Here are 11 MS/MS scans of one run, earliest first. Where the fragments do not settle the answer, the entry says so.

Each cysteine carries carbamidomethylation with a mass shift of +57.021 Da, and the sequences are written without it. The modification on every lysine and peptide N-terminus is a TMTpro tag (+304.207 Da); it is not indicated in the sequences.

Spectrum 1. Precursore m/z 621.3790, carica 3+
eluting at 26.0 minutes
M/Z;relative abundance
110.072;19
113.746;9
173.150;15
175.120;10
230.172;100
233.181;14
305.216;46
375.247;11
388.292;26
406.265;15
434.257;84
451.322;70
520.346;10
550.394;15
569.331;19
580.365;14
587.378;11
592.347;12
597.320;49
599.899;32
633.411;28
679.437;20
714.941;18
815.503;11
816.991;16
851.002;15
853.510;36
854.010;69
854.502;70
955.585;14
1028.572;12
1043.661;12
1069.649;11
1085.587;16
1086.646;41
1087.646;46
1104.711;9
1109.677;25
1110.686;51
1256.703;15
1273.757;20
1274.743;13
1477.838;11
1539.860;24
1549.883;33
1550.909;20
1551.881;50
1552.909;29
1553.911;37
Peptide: EYPGKEVK
Match probability: 80%
Competing matches: none close
Assigned peaks:
ion	m/z
cleaved tag	305.216
a1	406.265
b1	434.257
y1	451.322
y2	550.394
a2	569.331
b5 2+	592.347
b2	597.320
y6 2+	633.411
y3	679.437
y7 2+	714.941
internal PGKEV	815.503

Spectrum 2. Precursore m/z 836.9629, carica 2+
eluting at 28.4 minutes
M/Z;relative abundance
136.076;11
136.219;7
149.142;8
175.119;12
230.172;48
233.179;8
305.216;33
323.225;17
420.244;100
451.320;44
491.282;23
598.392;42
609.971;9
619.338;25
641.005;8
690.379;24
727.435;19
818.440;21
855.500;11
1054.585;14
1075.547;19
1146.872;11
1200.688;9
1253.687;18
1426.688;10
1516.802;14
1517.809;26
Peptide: DAQGRTALFYAR
Match probability: 60%
Competing matches: none close
Assigned peaks:
ion	m/z
Imm-Y	136.076
y1	175.119
cleaved tag	305.216
b1	420.244
b2	491.282
b3	619.338
y9	1054.585
y11	1253.687

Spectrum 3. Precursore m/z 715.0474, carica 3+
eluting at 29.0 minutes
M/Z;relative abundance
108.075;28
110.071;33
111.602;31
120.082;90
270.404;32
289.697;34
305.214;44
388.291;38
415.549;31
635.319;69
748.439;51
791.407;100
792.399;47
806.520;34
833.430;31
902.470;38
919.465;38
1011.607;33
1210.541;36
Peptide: no reliable match

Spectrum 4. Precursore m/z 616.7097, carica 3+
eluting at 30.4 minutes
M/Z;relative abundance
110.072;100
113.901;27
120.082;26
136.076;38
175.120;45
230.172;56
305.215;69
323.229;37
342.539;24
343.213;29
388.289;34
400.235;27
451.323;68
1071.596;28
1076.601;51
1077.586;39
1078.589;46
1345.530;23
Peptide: no peptide assigned

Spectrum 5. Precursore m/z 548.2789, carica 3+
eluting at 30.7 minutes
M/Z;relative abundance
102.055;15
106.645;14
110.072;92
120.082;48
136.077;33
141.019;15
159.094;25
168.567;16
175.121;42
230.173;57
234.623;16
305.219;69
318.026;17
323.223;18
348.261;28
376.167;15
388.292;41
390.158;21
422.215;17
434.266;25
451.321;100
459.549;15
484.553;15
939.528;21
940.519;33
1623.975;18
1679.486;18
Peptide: unknown

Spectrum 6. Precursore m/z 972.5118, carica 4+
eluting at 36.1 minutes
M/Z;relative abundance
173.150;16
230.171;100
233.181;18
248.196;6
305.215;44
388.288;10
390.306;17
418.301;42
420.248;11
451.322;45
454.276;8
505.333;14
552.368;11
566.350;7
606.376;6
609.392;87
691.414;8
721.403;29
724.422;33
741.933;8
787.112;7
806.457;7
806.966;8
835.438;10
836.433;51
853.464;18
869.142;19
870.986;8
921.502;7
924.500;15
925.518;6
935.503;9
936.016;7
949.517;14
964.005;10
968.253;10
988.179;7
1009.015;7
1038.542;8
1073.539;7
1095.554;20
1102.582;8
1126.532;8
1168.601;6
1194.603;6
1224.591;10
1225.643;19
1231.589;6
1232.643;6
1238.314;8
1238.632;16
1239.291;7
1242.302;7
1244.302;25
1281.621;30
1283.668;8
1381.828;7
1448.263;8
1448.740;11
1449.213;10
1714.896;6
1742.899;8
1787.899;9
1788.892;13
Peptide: no confident match

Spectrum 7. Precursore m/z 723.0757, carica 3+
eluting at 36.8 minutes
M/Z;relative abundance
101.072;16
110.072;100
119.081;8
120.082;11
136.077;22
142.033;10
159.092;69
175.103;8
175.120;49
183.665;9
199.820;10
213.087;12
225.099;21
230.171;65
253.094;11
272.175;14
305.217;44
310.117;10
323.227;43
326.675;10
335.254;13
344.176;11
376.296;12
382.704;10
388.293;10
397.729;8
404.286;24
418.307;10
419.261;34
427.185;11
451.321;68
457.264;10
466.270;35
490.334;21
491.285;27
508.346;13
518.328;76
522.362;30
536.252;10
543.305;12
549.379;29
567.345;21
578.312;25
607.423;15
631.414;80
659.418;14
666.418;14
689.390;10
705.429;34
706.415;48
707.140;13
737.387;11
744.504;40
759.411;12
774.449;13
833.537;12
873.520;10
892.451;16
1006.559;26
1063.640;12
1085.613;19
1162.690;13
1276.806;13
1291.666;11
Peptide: unassigned

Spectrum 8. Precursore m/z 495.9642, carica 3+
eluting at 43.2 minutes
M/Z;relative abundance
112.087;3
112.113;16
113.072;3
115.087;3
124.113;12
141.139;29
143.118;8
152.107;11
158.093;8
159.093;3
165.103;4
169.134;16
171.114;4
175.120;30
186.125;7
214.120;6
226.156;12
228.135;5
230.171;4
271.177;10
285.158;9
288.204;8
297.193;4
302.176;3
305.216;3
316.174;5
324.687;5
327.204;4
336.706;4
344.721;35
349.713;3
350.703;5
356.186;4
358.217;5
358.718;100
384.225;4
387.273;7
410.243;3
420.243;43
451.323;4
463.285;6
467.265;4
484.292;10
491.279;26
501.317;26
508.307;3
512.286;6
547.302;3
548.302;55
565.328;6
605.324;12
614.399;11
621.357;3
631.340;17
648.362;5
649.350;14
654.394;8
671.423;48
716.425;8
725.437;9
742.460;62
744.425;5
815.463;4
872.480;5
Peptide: no confident match

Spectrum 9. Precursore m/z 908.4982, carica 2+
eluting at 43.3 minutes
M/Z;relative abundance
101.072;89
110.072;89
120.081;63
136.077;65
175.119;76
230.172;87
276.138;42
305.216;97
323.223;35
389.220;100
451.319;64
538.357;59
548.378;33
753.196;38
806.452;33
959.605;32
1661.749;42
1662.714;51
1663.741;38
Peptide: none found

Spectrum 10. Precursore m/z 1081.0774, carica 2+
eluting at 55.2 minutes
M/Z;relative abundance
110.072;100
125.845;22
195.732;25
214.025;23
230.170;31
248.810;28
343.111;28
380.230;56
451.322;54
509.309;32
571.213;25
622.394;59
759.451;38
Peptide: no peptide assigned

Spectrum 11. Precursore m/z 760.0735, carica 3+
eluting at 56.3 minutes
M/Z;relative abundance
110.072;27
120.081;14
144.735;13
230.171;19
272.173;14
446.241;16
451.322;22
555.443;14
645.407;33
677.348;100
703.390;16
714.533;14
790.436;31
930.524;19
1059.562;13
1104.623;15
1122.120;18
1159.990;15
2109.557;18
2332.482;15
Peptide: none found

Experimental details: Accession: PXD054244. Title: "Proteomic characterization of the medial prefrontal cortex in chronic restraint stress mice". The sample analysed here came from Mus musculus. Conditions of this sample: material: medial prefrontal cortex. Enzymatic digestion was performed using trypsin. Instrument = Orbitrap Fusion Lumos.